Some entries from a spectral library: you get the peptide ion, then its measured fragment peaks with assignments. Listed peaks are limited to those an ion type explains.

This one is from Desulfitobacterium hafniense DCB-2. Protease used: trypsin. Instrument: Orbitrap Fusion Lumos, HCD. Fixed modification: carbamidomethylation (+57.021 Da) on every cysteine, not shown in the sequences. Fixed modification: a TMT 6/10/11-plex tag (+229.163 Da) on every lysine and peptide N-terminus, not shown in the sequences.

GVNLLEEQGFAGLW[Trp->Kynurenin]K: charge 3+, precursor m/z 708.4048
> 101.071 0.06 imm. Q
> 102.055 0.09 imm. E
> 120.081 0.34 imm. F
> 177.103 0.07 internal-GF-CO
> 186.088 0.06 internal-QG
> 205.098 0.04 internal-GF
> 219.114 0.03 internal-FA
> 230.171 0.38 whole tag
> 240.099 0.17 internal-EQ-H2O
> 241.083 0.11 internal-EE-H2O
> 243.135 0.05 internal-LE
> 258.109 0.06 internal-EQ
> 259.094 0.06 internal-EE
> 276.135 0.04 internal-GFA
> 287.193 0.07 b1
> 297.121 0.05 internal-EQG-H2O
> 315.131 0.03 internal-EQG
> 333.157 0.05 internal-QGF
> 358.267 0.07 a2
> 376.277 0.47 y1
> 386.262 0.13 b2
> 472.310 0.04 a3
> 500.306 0.64 b3
> 549.326 0.15 y2-NH3
> 566.353 0.56 y2
> 585.395 0.28 a4
> 613.390 1.00 b4
> 679.438 0.12 y3
> 698.480 0.10 a5
> 726.475 0.65 b5
> 736.459 0.55 y4
> 807.496 0.31 y5
> 827.521 0.07 a6
> 838.490 0.03 b6-NH3
> 855.517 0.62 b6
> 954.566 0.05 y6
> 956.565 0.05 a7
> 966.545 0.02 b7-H2O
> 967.533 0.03 b7-NH3
> 984.560 0.22 b7
> 1011.586 0.13 y7
> 1084.625 0.04 a8
> 1112.620 0.12 b8
> 1152.619 0.05 b9-NH3
> 1169.640 0.18 b9
Assignment confidence: probable